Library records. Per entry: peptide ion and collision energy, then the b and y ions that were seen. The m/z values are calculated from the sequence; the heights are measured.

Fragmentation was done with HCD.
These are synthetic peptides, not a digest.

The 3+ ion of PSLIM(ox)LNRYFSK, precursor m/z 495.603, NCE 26
147.113:21 y1
185.092:50 b2
234.145:21 y2
298.176:14 b3
411.260:7 b4
537.774:14 y8^2+
594.316:29 y9^2+
650.858:50 y10^2+
694.374:100 y11^2+
700.378:21 y5

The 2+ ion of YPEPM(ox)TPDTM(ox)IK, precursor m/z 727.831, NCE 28
147.113:15 y1
260.197:10 y2
261.123:38 b2
390.166:58 b3
407.232:3 y3
484.725:2 y8^2+
487.219:3 b4
508.280:28 y4
533.251:100 y9^2+
597.773:2 y10^2+
623.307:2 y5
634.254:3 b5
646.299:29 y11^2+
720.360:40 y6
735.302:8 b6
821.407:19 y7
947.382:15 b8
1048.429:6 b9
1065.495:59 y9
1194.538:11 y10
1291.591:3 y11
1308.549:3 b11

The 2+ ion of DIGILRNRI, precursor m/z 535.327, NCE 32
132.102:1 y1
229.118:6 b2
286.140:9 b3
399.224:2 b4
402.246:2 y3
421.272:36 y7^2+
469.780:9 b8^2+
477.814:100 y8^2+
668.409:1 b6

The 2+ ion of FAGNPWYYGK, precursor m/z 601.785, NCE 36
147.113:25 y1
204.134:63 y2
219.113:95 b2
276.134:29 b3
367.198:84 y3
390.177:7 b4
407.200:29 y6^2+
530.261:91 y4
716.340:29 y5
813.393:100 y6
927.436:4 y7
984.457:18 y8
1055.495:14 y9

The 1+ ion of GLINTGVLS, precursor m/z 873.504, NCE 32
171.113:39 b2
219.134:44 y2
284.197:100 b3
398.240:34 b4
476.271:22 y5
499.287:56 b5
556.309:54 b6
590.314:7 y6
655.377:90 b7
768.461:12 b8

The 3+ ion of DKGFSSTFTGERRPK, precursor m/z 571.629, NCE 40
147.113:14 y1
244.129:10 b2
244.166:7 y2
278.688:4 y4^2+
301.151:5 b3
371.720:2 y6^2+
400.267:4 y3
422.243:2 y7^2+
495.778:2 y8^2+
546.301:5 y9^2+
556.368:8 y4
589.817:8 y10^2+
633.333:36 y11^2+
706.868:22 y12^2+
735.378:100 y13^2+
742.432:2 y6

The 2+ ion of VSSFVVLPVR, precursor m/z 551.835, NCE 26
175.119:2 y1
187.108:16 b2
274.140:4 b3
341.734:3 y6^2+
371.240:32 y3
421.208:20 b4
458.784:2 y8^2+
484.324:41 y4
520.277:15 b5
583.393:100 y5
619.345:4 b6
682.461:58 y6
732.429:2 b7
829.529:22 y7
916.561:38 y8
1003.594:17 y9